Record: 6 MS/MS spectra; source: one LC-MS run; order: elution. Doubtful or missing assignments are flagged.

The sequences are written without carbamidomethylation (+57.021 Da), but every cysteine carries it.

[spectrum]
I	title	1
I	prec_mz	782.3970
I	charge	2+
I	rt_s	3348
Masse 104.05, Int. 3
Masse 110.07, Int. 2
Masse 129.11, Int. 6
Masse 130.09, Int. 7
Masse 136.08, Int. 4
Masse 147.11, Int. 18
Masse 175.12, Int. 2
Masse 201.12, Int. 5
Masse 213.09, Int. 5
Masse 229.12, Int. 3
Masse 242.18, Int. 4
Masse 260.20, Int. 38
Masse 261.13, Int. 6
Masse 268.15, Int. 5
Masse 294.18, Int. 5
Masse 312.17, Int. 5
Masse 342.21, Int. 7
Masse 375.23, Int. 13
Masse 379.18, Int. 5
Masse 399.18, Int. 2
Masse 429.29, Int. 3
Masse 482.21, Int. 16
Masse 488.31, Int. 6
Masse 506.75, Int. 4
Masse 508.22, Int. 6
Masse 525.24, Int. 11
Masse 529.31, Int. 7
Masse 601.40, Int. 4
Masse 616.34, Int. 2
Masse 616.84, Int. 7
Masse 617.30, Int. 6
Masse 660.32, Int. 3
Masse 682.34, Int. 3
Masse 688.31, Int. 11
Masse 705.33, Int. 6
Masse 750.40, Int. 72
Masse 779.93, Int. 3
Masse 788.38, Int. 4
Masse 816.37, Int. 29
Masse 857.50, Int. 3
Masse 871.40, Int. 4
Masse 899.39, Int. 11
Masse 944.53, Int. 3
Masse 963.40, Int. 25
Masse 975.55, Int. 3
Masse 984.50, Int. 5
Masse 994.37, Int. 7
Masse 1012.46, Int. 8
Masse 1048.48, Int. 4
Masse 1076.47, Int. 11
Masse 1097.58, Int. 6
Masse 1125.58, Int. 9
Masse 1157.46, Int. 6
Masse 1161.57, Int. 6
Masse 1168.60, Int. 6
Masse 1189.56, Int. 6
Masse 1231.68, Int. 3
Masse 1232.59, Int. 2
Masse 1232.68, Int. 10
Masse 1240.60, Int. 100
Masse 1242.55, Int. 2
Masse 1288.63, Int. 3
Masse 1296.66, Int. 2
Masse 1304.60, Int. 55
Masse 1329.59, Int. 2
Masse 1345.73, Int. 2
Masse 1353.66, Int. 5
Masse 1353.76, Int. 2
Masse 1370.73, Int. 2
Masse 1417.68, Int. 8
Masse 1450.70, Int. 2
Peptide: (pyro)-QRQEYQM(ox)LLDIK 0.99
Error: +2.0 ppm
Identified fragments: 104.05 = immonium M, 130.09 = y1-NH3+, 136.08 = immonium Y, 147.11 = y1+, 229.12 = internal LD, 260.20 = y2+, 268.15 = b2+, 375.23 = y3+, 379.18 = b3-NH3+, 482.21 = b7++, 488.31 = y4+, 508.22 = b4-NH3+, 525.24 = b4+, 601.40 = y5+, 688.31 = b5+, 750.40 = prec-CH4SO++, 788.38 = a6+, 816.37 = b6+, 963.40 = b7+, 975.55 = y8-CH4SO+, 1048.48 = a8+, 1076.47 = b8+, 1125.58 = b9-CH4SO+, 1161.57 = a9+, 1168.60 = y9+, 1189.56 = b9+, 1240.60 = b10-CH4SO+, 1296.66 = y10+, 1304.60 = b10+, 1417.68 = b11+

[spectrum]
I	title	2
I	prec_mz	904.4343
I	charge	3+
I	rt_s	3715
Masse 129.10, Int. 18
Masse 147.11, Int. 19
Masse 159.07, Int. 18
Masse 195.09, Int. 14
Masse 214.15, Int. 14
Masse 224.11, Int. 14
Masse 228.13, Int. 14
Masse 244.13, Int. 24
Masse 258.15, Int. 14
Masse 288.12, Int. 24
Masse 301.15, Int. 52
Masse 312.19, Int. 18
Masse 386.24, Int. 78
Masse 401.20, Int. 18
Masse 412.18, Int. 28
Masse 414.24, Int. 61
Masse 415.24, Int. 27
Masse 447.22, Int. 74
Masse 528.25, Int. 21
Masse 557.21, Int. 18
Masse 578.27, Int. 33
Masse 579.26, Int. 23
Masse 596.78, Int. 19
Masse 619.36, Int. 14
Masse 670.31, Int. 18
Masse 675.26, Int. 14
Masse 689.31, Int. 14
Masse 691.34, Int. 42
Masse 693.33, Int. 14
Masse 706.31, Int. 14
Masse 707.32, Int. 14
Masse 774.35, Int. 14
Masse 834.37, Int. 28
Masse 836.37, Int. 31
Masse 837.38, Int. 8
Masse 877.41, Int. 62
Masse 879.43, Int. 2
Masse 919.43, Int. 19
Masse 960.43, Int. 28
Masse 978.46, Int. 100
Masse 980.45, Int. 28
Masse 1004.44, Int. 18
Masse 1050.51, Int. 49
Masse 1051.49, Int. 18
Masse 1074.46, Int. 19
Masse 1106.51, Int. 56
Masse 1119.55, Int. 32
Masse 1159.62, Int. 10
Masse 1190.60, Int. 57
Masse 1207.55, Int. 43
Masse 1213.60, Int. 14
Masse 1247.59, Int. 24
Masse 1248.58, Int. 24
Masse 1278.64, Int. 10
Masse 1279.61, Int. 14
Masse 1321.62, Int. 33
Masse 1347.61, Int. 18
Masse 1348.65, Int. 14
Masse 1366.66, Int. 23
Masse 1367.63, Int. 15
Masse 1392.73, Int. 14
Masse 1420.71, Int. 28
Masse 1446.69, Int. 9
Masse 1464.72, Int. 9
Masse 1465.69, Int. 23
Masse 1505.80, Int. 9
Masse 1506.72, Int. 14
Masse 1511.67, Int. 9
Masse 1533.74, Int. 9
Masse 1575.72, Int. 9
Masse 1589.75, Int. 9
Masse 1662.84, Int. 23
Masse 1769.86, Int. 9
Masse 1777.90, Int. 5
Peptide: SGVGLPSM(ox)SSSIQVSATGATGEIMGNEK 0.90
Error: +0.8 ppm
Identified fragments: 224.11 = y4++, 244.13 = b3+, 258.15 = y2-H2O+, 288.12 = internal TGE, 301.15 = b4+, 414.24 = b5+, 447.22 = y4+, 691.34 = y6+, 877.41 = y8+, 919.43 = b10+, 960.43 = y9-H2O+, 978.46 = y9+, 1106.51 = y11+, 1119.55 = b12+, 1207.55 = y12+, 1247.59 = b13+, 1347.61 = y14-H2O+, 1446.69 = y15-H2O+, 1464.72 = y15+, 1575.72 = y16-NH3+

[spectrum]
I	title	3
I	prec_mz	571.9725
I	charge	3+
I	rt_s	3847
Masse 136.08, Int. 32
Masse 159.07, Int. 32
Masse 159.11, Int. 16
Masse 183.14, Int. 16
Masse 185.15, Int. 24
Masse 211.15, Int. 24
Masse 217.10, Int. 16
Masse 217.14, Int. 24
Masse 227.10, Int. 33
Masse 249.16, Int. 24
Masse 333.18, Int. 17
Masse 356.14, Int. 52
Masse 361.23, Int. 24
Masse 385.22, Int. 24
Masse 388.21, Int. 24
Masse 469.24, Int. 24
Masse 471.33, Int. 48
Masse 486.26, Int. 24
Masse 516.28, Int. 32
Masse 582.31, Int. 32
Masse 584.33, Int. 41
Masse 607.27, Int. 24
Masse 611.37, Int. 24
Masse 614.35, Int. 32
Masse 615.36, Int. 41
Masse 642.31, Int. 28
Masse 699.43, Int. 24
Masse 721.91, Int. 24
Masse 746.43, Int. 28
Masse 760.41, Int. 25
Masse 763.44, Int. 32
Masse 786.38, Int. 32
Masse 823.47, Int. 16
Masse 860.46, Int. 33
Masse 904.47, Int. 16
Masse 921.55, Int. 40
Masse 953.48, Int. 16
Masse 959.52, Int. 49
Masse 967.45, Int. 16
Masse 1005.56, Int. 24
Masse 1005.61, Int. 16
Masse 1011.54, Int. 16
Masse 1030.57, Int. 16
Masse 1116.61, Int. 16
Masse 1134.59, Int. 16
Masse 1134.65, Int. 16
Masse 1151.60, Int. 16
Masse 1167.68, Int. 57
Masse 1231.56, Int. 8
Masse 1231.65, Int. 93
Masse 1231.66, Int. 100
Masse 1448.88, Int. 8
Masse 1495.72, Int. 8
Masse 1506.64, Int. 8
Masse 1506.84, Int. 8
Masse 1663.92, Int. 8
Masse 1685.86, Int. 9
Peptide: TGNPIPEELLDKLM(ox)K 0.90
Error: -3.6 ppm
Identified fragments: 159.07 = b2+, 471.33 = y4-CH4SO+, 763.44 = y6+, 1005.56 = y8+, 1116.61 = y9-H2O+, 1134.59 = y9+, 1231.66 = y10+

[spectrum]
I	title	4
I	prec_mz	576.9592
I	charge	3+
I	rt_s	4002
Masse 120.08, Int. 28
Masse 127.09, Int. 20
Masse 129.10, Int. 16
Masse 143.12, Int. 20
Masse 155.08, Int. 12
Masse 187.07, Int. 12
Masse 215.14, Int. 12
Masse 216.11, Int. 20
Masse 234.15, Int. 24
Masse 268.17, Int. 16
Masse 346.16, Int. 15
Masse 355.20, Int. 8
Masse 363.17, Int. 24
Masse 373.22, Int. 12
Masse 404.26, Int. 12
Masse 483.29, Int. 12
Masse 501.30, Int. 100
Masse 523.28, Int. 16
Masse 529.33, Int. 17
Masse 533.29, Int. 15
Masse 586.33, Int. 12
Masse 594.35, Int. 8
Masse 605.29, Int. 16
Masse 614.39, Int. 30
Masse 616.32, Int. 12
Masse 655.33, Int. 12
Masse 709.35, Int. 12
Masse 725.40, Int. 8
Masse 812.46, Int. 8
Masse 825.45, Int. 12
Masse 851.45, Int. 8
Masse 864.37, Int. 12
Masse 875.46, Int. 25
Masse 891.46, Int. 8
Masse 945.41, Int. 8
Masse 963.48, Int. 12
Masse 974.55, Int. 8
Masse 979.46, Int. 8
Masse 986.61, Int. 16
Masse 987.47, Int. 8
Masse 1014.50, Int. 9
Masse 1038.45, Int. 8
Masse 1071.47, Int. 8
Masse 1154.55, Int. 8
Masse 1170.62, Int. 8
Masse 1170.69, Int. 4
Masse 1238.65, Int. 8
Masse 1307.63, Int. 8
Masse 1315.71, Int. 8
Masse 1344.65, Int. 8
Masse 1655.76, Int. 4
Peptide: no peptide assigned

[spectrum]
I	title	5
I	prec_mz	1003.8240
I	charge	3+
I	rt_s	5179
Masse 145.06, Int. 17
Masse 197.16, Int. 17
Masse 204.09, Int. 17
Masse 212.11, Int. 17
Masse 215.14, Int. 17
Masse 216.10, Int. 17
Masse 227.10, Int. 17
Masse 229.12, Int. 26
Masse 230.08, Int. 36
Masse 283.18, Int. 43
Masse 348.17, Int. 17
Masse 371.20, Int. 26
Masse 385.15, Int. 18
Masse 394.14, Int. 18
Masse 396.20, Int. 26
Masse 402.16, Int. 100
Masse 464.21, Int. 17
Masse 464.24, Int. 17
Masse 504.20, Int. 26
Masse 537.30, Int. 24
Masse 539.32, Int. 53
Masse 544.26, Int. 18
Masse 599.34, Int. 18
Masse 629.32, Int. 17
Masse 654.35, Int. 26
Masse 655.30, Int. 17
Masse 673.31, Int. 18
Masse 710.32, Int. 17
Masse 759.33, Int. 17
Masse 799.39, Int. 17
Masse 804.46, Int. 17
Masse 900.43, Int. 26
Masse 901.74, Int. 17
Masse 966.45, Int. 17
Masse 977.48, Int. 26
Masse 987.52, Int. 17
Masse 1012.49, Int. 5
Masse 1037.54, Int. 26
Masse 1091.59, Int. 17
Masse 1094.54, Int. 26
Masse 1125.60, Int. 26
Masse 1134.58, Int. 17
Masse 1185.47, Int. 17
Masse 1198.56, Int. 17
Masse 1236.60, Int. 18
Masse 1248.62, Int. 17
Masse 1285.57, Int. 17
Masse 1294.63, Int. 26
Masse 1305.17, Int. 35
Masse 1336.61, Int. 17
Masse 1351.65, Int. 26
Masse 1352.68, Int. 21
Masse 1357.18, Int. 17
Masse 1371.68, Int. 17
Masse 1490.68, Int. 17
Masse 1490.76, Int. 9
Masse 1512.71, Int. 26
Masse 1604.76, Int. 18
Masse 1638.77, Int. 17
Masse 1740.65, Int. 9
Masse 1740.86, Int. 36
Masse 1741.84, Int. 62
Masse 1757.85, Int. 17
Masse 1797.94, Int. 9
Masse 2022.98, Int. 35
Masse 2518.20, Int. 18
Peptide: SGDAAIVEMIPGKPMCVESFSTYPPLGR 0.90
Error: +1.9 ppm
Identified fragments: 145.06 = b2+, 283.18 = internal PGK, 402.16 = b5+, 1037.54 = y9+, 1198.56 = y21++, 1236.60 = y11-NH3+, 1352.68 = y12+, 1512.71 = y13+, 2022.98 = y18+

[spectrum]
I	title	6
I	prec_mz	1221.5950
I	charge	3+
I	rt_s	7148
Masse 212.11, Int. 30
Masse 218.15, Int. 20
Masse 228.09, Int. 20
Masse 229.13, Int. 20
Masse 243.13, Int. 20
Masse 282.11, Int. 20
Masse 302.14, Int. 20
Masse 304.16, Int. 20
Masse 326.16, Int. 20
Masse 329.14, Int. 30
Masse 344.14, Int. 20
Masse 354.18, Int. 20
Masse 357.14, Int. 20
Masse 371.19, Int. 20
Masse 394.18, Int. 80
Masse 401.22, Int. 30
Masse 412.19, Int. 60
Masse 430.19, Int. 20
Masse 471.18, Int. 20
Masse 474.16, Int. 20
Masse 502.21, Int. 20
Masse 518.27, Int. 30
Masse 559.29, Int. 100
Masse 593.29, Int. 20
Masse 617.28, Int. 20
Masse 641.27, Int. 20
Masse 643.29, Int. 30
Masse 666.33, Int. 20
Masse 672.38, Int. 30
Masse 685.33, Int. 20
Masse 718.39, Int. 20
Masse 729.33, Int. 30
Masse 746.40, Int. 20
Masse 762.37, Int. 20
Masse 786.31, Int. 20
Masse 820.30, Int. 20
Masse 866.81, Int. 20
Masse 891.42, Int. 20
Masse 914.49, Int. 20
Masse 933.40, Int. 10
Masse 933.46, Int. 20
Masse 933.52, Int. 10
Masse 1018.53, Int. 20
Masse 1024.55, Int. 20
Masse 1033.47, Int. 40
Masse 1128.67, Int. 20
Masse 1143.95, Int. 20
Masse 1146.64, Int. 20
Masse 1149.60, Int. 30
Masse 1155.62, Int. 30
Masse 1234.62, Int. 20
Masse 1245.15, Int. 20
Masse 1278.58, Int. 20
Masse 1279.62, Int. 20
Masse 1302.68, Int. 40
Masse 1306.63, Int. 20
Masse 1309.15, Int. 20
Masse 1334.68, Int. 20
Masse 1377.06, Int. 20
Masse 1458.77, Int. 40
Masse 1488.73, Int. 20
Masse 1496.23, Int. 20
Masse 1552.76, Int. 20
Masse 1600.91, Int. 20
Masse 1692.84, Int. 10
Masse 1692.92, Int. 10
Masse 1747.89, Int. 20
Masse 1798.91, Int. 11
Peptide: (ac)-ANTTETSGELEIVDDNAIMKADFIQELLPSAER 0.90
Error: -1.0 ppm
Identified fragments: 228.09 = b2+, 304.16 = y2+, 329.14 = b3+, 412.19 = b4-H2O+, 430.19 = b4+, 559.29 = y5+, 672.38 = y6+, 786.31 = b8-H2O+, 914.49 = y8+, 933.40 = b9+, 1024.55 = y9-H2O+, 1155.62 = y10+, 1302.68 = y11+, 1309.15 = y23++, 1488.73 = y13+, 1496.23 = b27++, 1552.76 = b28++, 1747.89 = y15+

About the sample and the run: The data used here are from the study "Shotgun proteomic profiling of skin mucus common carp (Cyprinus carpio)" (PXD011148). The sample under study is from Cyprinus carpio. Conditions of this sample: material: skin mucus; treatment: Ichthyophthirius multifiliis exposure by cohabitation; time: 9 days post-exposure; group: exposed 9 days. Digestion was done with trypsin. Run on TripleTOF 5600.